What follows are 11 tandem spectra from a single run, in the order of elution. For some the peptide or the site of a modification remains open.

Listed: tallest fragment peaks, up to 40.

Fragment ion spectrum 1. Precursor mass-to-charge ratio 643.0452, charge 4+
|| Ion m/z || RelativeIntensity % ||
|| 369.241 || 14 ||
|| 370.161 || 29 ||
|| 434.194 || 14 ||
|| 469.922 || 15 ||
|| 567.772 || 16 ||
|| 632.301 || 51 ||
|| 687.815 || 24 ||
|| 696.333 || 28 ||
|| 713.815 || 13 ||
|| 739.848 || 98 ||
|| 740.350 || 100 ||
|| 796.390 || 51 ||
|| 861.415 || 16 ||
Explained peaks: 632.301 -> y11 2+ | 696.333 -> y12 2+ +Q | 739.848 -> y13 2+ +S | 796.390 -> y14 2+ +I | 687.815 -> y12-NH3 2+ | 740.350 -> y13 2+ 13C
Call: VAQEM(ox)M(ox)QQISQEETTGDRDGKR
Conf.: possible, 60%
Also possible: none
Measured neutral mass: 2568.152 Da

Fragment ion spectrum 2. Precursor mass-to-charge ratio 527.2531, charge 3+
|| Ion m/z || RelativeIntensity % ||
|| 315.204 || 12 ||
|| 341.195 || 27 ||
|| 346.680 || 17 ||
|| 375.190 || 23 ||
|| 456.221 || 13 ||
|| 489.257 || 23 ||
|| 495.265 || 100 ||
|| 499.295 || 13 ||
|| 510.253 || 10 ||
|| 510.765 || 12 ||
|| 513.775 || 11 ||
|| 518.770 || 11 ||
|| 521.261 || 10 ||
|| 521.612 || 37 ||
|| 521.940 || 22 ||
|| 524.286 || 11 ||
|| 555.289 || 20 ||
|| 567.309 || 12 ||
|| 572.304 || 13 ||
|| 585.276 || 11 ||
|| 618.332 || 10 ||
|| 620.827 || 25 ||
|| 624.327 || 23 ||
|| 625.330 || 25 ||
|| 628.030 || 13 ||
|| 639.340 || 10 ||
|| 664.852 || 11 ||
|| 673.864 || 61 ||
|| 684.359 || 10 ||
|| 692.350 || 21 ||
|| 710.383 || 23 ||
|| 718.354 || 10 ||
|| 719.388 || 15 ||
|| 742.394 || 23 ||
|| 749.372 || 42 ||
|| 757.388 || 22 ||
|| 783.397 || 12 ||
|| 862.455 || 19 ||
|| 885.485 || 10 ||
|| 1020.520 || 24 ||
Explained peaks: 524.286 -> y4 | 625.330 -> y5 +T | 783.397 -> y7 +SA | 585.276 -> b5
Call: QRQDGPDSATTTFR
Conf.: probable, 90%
Also possible: none
Modifications: none
Formula: C64H102N22O25
Protein's organism: Myxococcus xanthus
Measured neutral mass: 1578.737 Da

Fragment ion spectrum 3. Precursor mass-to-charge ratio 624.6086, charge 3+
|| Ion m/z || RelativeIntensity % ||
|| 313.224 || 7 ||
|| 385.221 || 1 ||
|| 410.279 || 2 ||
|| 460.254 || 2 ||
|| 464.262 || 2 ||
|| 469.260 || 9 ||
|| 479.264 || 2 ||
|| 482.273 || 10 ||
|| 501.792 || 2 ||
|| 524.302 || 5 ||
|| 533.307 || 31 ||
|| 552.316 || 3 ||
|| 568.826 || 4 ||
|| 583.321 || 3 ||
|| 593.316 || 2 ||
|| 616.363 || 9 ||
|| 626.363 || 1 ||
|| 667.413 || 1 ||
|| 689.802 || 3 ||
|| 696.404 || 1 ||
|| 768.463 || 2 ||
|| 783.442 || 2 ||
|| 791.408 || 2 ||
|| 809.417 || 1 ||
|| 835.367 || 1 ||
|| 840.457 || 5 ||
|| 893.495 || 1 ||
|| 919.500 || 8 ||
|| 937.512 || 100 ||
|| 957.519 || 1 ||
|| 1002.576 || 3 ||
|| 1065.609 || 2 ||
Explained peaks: 689.802 -> y11 2+ | 835.367 -> y13 2+ +YQ
Call: TTYQPDRYPDM(ox)PDEK
Conf.: possible, 60%
Also possible: none
Measured neutral mass: 1870.804 Da

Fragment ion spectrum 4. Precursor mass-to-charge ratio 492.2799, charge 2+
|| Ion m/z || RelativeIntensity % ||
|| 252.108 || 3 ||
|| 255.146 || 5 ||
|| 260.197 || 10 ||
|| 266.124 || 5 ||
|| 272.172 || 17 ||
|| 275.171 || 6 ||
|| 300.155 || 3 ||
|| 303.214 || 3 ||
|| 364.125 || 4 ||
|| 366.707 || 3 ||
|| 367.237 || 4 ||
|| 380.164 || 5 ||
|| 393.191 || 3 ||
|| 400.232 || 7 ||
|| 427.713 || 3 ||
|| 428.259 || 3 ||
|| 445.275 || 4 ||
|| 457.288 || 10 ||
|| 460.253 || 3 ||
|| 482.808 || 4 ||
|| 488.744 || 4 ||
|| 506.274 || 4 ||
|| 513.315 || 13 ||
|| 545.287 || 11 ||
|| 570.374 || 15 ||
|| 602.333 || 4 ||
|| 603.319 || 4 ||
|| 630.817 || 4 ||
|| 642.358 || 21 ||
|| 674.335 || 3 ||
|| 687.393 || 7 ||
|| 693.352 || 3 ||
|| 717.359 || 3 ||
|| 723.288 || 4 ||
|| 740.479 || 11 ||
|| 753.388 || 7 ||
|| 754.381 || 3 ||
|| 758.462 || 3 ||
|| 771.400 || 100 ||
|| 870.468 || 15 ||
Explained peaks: 272.172 -> y2 +PR | 400.232 -> y3 +Q | 513.315 -> y4 +L | 642.358 -> y5 +E | 771.400 -> y6 +E | 870.468 -> y7 +V | 255.146 -> y2-NH3 | 753.388 -> y6-H2O | 754.381 -> y6-NH3
Call: LVEELQPR
Conf.: confident, 99%
Also possible: none
Modifications: none
Formula: C43H74N12O14
Protein's organism: Myxococcus xanthus
Measured neutral mass: 982.545 Da

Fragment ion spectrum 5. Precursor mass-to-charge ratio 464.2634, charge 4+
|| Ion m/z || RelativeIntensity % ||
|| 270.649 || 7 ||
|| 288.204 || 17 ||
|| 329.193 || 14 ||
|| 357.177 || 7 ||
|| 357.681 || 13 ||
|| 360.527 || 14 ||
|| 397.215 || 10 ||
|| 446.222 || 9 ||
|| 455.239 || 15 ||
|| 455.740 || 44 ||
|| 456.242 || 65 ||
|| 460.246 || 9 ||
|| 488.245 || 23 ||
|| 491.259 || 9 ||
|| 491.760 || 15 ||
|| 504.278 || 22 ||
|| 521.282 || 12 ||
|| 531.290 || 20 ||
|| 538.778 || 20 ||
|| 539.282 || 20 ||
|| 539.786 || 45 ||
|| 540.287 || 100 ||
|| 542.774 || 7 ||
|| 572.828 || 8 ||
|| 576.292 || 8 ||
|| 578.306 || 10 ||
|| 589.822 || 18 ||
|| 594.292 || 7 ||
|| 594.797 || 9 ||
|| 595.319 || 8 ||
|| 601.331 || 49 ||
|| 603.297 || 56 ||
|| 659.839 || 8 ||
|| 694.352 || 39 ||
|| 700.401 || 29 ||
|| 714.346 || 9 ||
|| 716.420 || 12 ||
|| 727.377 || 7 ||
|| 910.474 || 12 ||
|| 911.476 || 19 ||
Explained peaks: 288.204 -> y2 +LR | 504.278 -> y4 +ES | 700.401 -> y6 +PV | 521.282 -> b9 2+ | 910.474 -> b8-NH3 | 455.740 -> b8-NH3 2+
Call: IKKVEEEANLPVESLR
Conf.: probable, 90%
Also possible: none
Modifications: none
Formula: C81H140N22O27
Measured neutral mass: 1853.024 Da

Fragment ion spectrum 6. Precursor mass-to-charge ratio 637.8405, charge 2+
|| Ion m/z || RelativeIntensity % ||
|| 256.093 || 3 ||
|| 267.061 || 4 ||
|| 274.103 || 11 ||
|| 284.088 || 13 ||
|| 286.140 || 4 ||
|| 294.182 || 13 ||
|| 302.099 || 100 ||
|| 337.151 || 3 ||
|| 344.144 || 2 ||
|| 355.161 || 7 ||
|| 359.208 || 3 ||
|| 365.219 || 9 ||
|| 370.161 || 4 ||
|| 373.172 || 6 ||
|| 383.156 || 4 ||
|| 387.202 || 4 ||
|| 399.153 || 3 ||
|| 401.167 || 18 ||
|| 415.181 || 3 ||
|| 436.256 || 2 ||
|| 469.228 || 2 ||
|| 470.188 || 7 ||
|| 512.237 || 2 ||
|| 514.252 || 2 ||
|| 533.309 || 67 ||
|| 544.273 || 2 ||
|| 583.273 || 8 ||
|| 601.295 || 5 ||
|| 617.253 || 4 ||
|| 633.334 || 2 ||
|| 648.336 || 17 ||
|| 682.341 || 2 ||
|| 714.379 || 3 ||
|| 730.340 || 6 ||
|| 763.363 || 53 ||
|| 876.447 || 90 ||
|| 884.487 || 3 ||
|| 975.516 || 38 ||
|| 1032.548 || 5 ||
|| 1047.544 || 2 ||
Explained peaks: 633.334 -> y5 | 1032.548 -> y10 | 714.379 -> y6-H2O
Call: LEAGTAVWNSVK
Conf.: possible, 60%
Also possible: none
Measured neutral mass: 1273.666 Da
Likely also present: DGEVLDDPAAFK, 2+, precursor 638.81. Ions: 294.182 -> y2 | 302.099 -> b3 | 365.219 -> y3 | 401.167 -> b4 | 436.256 -> y4 | 514.252 -> b5 | 533.309 -> y5 | 648.336 -> y6 | 763.363 -> y7 | 876.447 -> y8 | 975.516 -> y9

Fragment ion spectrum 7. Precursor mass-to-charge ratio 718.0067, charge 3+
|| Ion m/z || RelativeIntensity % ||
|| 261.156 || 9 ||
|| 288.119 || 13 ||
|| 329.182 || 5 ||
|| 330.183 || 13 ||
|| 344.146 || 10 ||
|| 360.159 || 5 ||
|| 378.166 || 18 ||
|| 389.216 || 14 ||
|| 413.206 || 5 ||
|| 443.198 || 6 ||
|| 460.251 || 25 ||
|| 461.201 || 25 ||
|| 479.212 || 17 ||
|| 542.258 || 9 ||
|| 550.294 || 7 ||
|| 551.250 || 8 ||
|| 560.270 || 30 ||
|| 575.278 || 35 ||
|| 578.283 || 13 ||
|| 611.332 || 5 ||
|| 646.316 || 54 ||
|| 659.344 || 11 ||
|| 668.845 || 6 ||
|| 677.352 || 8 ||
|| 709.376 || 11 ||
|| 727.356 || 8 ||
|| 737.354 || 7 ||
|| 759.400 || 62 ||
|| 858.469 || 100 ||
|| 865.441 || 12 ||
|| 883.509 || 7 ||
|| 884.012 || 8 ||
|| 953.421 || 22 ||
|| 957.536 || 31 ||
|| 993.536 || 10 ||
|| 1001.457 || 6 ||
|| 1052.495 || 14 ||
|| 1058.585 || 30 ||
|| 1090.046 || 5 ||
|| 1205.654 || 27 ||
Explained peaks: 551.250 -> y5 | 737.354 -> y7 +SV | 953.421 -> y9 +SE | 1052.495 -> y10 +V | 288.119 -> b3 +SEA | 1001.457 -> b10
Call: SEALSAEGQQVVSESVSGMEK
Conf.: probable, 90%
Also possible: none
Modifications: none
Formula: C87H146N24O37S
Protein's organism: Myxococcus xanthus
Measured neutral mass: 2150.998 Da
Likely also present: TEFTVVLANAGANK, 2+, precursor 717.88. Ions: 261.156 -> y2 | 378.166 -> b3 | 389.216 -> y4 | 460.251 -> y5 | 479.212 -> b4 | 578.283 -> b5 | 677.352 -> b6

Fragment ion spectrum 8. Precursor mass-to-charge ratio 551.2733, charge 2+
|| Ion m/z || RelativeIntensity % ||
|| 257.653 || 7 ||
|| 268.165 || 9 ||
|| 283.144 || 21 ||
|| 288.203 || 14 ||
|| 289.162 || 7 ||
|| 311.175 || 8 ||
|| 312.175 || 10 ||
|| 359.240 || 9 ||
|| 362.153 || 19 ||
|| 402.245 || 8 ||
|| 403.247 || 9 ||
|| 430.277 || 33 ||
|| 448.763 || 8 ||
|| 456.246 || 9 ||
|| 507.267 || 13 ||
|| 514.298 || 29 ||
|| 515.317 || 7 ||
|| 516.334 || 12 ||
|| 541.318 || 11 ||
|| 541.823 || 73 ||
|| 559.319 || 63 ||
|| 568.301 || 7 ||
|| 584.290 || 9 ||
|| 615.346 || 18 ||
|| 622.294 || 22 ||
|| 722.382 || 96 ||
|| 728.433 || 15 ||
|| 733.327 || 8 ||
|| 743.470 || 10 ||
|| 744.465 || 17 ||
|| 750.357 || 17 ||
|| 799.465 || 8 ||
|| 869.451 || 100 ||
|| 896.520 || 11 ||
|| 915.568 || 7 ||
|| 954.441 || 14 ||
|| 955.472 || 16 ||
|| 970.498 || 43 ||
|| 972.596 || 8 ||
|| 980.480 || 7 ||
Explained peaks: 288.203 -> y2 +LR | 359.240 -> y3 +A | 430.277 -> y4 +A | 559.319 -> y5 +E | 722.382 -> y6 +Y | 869.451 -> y7 +F | 970.498 -> y8 +T | 362.153 -> b3-H2O
Call: MTFYEAALR
Conf.: confident, 99%
Also possible: none
Modifications: none
Formula: C50H76N12O14S
Protein's organism: Myxococcus xanthus
Measured neutral mass: 1100.532 Da
Likely also present: ESVDPAVGFQDFQGR, 3+, precursor 551.26. Ions: 507.267 -> y4 | 622.294 -> y5 | 750.357 -> y6 | 954.441 -> y8

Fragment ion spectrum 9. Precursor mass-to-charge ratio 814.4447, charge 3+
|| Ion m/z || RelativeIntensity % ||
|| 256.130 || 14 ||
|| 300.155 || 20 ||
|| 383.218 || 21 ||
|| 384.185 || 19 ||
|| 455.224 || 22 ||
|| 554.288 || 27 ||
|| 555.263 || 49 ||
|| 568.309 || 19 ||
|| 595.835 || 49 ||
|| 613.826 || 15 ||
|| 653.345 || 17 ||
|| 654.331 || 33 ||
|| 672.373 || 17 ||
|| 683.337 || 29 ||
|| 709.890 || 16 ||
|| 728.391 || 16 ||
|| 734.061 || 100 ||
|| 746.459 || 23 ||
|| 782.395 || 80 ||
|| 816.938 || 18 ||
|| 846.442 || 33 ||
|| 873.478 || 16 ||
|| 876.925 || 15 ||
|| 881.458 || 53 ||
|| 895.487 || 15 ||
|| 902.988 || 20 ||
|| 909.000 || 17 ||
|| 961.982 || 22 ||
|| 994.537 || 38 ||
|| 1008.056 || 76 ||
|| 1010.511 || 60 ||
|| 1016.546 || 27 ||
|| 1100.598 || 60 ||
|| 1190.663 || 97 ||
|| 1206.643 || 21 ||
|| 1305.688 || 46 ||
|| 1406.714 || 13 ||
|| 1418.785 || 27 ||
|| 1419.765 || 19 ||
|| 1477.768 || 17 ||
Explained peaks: 383.218 -> y3 +HAR | 555.263 -> y5 +GD | 654.331 -> y6 +V | 782.395 -> y7 +Q | 881.458 -> y8 +V | 994.537 -> y9 +L | 1190.663 -> y11 +PV | 595.835 -> y11 2+ | 1305.688 -> y12 +D | 653.345 -> y12 2+ | 1418.785 -> y13 +L | 709.890 -> y13 2+ | 816.938 -> y15 2+ +DV | 873.478 -> y16 2+ +L | 909.000 -> y17 2+ +A | 1016.546 -> y20 2+ +SGA | 1100.598 -> y22 2+ +PA | 734.061 -> y22 3+ | 554.288 -> b7 | 256.130 -> int PAS | 300.155 -> int ALD | 384.185 -> int PASGA | 455.224 -> int PASGAA
Call: AAVPASGAALDVLDPVLVQVGDHAR
Conf.: confident, 99%
Also possible: none
Modifications: none
Formula: C107H177N31O34
Protein's organism: Myxococcus xanthus
Measured neutral mass: 2440.312 Da

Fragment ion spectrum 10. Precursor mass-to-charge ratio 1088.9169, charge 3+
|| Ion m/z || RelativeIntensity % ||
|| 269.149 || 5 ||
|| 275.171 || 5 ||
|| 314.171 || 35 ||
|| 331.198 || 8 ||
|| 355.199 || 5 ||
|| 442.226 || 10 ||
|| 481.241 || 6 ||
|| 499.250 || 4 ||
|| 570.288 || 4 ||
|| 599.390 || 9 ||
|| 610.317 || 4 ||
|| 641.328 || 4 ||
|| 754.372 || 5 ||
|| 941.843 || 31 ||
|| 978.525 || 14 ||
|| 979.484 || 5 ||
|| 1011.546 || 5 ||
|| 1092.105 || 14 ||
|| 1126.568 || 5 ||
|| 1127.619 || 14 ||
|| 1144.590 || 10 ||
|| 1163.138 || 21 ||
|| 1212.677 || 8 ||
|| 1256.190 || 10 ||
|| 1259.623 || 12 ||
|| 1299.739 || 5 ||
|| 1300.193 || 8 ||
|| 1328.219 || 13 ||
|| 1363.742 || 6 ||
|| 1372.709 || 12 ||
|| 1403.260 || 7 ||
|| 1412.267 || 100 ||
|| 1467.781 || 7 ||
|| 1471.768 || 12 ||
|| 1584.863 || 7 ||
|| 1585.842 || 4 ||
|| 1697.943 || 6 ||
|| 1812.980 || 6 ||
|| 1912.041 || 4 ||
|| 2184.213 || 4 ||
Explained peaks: 275.171 -> y3 +GAK | 599.390 -> y6 +PVK | 1144.590 -> y11 | 1259.623 -> y12 +D | 1372.709 -> y13 +L | 1471.768 -> y14 +V | 1584.863 -> y15 +I | 1697.943 -> y16 +L | 1812.980 -> y17 +D | 1912.041 -> y18 +V | 1092.105 -> y21 2+ +GTL | 1127.619 -> y22 2+ +A | 1163.138 -> y23 2+ +A | 1212.677 -> y24 2+ +V | 1256.190 -> y25 2+ +S | 1328.219 -> y27 2+ +GS | 1363.742 -> y28 2+ +A | 1412.267 -> y29 2+ +P | 314.171 -> b3 +DVV | 442.226 -> b4 +Q | 610.317 -> b6 +PA | 754.372 -> b8 +GS | 1126.568 -> y11-H2O | 1403.260 -> y29-H2O 2+ | 1467.781 -> y30-NH3 2+ | 499.250 -> int PAGSSV
Call: DVVQPAGSSVAAGTLVDLIVLDSDTNQPVKGAK
Conf.: confident, 99%
Also possible: none
Modifications: none
Formula: C141H238N38O50
Protein's organism: Myxococcus xanthus
Measured neutral mass: 3263.729 Da

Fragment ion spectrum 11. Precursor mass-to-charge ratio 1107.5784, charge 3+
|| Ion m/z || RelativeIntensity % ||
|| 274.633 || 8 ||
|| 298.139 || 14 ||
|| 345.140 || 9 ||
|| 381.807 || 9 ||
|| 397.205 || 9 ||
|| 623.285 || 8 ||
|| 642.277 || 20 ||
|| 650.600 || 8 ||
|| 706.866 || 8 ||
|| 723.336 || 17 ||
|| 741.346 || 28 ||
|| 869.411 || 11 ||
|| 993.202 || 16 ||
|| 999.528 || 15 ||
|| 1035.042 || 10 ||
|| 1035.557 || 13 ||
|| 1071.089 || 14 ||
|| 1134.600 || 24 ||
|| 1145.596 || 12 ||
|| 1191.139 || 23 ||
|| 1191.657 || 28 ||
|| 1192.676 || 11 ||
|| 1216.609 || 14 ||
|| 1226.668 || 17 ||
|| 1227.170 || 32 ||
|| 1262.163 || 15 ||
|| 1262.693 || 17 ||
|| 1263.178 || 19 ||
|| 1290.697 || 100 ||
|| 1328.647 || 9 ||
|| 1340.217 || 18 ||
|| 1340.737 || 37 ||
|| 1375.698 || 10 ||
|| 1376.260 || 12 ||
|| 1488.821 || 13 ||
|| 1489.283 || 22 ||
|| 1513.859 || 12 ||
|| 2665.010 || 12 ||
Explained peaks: 1145.596 -> y10 | 1216.609 -> y11 +A | 1513.859 -> y14 +ALL | 999.528 -> y19 2+ | 1035.042 -> y20 2+ +A | 1134.600 -> y22 2+ +QA | 1191.139 -> y23 2+ +I | 1226.668 -> y24 2+ +A | 1262.163 -> y25 2+ +A | 1290.697 -> y26 2+ +G | 1340.217 -> y27 2+ +V | 1488.821 -> y30 2+ +PEA | 345.140 -> b4 | 642.277 -> b7 +PEA | 741.346 -> b8 +V | 869.411 -> b10 +GA | 723.336 -> b8-H2O | 298.139 -> int PEA | 1227.170 -> y24 2+ 13C
Call: GAESPEAVGAAIQAAGLDAQALLAAAQTQEVKDR
Conf.: probable, 90%
Also possible: none
Modifications: none
Formula: C140H234N42O51
Protein's organism: Myxococcus xanthus
Measured neutral mass: 3319.713 Da

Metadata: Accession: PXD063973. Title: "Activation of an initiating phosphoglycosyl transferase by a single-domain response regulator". Material from Myxococcus xanthus DK 1622 was analysed. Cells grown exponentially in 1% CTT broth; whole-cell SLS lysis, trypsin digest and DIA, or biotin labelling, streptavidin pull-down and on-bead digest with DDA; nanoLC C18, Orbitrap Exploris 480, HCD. Recorded for this sample: strain: DK1622 background; material: cells. Protein cleavage by trypsin. Tandem mass spectra were obtained on Orbitrap Exploris 480 by means of HCD fragmentation.